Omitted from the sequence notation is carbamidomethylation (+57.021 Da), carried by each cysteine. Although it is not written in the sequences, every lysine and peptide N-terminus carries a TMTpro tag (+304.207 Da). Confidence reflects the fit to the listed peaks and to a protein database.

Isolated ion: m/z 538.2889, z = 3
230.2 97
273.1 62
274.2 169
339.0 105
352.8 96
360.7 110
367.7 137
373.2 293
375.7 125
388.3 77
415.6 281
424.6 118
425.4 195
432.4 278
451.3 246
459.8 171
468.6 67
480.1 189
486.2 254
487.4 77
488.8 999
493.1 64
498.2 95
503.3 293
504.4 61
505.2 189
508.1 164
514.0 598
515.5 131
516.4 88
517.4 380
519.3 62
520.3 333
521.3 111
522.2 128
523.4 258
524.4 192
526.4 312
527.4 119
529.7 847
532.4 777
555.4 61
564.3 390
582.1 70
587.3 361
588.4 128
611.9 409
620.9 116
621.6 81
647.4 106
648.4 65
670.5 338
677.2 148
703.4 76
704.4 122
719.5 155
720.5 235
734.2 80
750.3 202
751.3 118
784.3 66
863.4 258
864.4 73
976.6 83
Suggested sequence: ADDAGEYTIVVR
Est. probability: 0.99
PTMs: only the fixed ones
Precursor mass error: +1.2 ppm
Bond coverage: 6 of 11
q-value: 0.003
Protein: Titin (TTN, Q8WZ42)
Protein positions: 1148-1159
Annotated peaks:
y2: 274.2
y3: 373.2
y6++: 375.7
b6++: 432.4
y8++: 468.6
y4: 486.2
y4 isotope: 487.4
b7++: 514.0
parent-H2O+++: 532.4
b8-H2O++: 555.4
b8++: 564.3
y5: 587.3
y5 isotope: 588.4
b9-H2O++: 611.9
b9++: 620.9
b10++: 670.5
b4: 677.2
y6: 750.3
y6 isotope: 751.3
b6: 863.4
b6 isotope: 864.4

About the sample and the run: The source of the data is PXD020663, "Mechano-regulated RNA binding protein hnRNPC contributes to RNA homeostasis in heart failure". The sample was obtained from Homo sapiens. Cleaved with trypsin. Mass spectrometer Orbitrap Fusion Lumos, fragmentation CID. Fragment m/z values are accurate only to about 0.5.